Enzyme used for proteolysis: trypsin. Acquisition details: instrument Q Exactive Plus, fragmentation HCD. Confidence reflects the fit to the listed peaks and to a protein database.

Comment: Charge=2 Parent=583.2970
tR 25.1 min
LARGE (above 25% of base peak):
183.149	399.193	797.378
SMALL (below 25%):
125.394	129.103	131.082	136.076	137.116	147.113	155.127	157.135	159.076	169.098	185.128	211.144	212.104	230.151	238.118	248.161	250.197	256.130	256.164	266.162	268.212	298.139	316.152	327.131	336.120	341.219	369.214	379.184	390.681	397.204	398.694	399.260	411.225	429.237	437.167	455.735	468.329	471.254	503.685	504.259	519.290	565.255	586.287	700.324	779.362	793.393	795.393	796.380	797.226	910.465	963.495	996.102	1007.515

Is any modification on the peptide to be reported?
Yes, the peptide has a heavy SILAC label on R11.

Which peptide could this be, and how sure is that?
SAPLPNDSQAR(+10.01)
Assignment confidence: firm, 99%

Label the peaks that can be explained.
a2 = 131.082 | b2 = 159.076 | AP internal = 169.098 | PL-CO internal = 183.149 | y1 = 185.128 | PL internal = 211.144 | PN internal = 212.104 | b3-H2O = 238.118 | b3 = 256.130 | y2 = 256.164 | PND internal = 327.131 | a4 = 341.219 | b4 = 369.214 | y7-NH3++ = 390.681 | y7++ = 399.193 | y8++ = 455.735 | y4 = 471.254 | y9++ = 504.259 | y5 = 586.287 | y6 = 700.324 | y7-H2O = 779.362 | y7 = 797.378 | y8 = 910.465 | y9 = 1007.515